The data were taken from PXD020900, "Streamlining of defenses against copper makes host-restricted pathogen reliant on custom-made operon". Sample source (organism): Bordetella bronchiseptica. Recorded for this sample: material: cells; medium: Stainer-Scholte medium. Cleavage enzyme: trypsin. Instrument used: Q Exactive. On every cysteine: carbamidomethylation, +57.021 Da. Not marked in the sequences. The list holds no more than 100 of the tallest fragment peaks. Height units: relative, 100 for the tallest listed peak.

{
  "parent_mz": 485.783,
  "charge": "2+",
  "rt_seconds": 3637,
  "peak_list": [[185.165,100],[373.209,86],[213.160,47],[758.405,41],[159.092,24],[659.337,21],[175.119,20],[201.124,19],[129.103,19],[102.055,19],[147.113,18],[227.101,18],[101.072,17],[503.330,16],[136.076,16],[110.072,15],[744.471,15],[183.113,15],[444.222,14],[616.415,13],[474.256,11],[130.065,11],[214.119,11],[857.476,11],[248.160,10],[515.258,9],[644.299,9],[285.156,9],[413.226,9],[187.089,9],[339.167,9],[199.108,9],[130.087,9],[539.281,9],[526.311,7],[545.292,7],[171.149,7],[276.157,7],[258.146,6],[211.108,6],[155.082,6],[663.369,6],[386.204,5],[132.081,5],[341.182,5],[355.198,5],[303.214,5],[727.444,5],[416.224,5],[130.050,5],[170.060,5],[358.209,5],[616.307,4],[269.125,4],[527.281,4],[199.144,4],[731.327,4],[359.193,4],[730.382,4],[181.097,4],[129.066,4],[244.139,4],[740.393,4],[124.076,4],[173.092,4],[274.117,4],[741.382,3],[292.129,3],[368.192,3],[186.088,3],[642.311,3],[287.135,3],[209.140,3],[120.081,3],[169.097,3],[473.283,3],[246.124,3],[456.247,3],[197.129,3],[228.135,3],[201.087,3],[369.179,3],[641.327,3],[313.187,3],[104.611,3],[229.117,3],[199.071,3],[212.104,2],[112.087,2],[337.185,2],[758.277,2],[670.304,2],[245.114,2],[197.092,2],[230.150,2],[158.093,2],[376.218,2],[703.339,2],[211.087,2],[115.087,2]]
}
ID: IVVNATPEK [confident]
Mods: none; Species: Bordetella bronchiseptica; Neutral mass: 969.551 Da; Residues whose order the peaks leave open: none
Annotation:
| m/z | ion |
|---|---|
| 147.11 | y1 |
| 276.16 | y2 |
| 373.21 | y3 |
| 474.26 | y4 |
| 545.29 | y5 |
| 659.34 | y6 |
| 758.41 | y7 |
| 857.48 | y8 |
| 213.16 | b2 |
| 129.10 | y1-H2O |
| 130.09 | y1-NH3 |
| 258.15 | y2-H2O |
| 355.20 | y3-H2O |
| 456.25 | y4-H2O |
| 229.12 | y4-NH3²⁺ |
| 527.28 | y5-H2O |
| 641.33 | y6-H2O |
| 642.31 | y6-NH3 |
| 740.39 | y7-H2O |
| 741.38 | y7-NH3 |
| 185.17 | a2 |
| 155.08 | internal AT-H2O |
| 158.09 | internal NA-CO |
| 171.15 | internal VV-CO |
| 173.09 | internal AT |
| 181.10 | internal TP-H2O |
| 186.09 | internal NA |
| 199.11 | internal TP |
| 199.14 | internal VV |
| 214.12 | internal VN |
| 227.10 | internal PE |
| 269.13 | internal NAT-H2O |
| 285.16 | internal VNA |
| 287.14 | internal NAT |
| 313.19 | internal VVN |
| 386.20 | internal VNAT |
| 102.06 | imm E |